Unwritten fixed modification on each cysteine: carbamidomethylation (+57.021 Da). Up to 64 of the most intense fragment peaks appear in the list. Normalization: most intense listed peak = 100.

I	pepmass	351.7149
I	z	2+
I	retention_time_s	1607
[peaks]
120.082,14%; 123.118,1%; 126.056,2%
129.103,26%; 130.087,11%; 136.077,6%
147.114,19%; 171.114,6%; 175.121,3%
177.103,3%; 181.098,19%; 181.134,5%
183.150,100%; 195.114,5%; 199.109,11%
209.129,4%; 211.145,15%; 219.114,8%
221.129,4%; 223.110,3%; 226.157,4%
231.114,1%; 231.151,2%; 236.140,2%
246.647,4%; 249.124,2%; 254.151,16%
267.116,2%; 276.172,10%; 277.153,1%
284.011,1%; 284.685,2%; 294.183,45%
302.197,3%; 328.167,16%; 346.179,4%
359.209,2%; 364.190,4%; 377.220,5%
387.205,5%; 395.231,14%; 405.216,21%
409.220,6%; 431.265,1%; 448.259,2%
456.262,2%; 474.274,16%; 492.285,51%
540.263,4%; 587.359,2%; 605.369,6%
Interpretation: PLPTFK
Chance of being right: 99%
PTMs: none | Calculated mass: 701.4112 Da | Precursor mass error: +5.7 ppm | Share of listed intensity explained: 77%
Fragment matches:
120.082,imm(F)
129.103,y1-H2O+
130.087,y1-NH3+
147.114,y1+
171.114,internal-PT-CO
181.098,internal-PT-H2O
183.150,a2+
199.109,internal-PT
211.145,b2+
221.129,internal-TF-CO
231.114,internal-TF-H2O
246.647,y4++
249.124,internal-TF
276.172,y2-H2O+
277.153,y2-NH3+
294.183,y2+
328.167,internal-PTF-H2O
346.179,internal-PTF
377.220,y3-H2O+
395.231,y3+
474.274,y4-H2O+
492.285,y4+
587.359,y5-H2O+
605.369,y5+

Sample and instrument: Sample origin: Homo sapiens. Protein cleavage by trypsin. Precursor fragmentation: HCD.